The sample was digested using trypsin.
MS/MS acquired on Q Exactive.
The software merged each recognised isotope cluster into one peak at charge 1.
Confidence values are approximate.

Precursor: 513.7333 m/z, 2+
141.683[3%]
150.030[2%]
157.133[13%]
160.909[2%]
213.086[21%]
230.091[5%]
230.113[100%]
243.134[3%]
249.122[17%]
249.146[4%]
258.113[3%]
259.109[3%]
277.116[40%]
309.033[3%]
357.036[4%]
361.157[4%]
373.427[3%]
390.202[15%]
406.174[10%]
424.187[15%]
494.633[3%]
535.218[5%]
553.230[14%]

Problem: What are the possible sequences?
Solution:
  EFFEIMPN, 99%

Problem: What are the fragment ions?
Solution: y2 230.11, b2 277.12, y2-NH3 213.09, a2 249.12, internal-FEI 390.20, b3 424.19, b4 553.23, b3-H2O 406.17, b4-H2O 535.22, y3 361.16, internal-EI 243.13, b2-H2O 259.11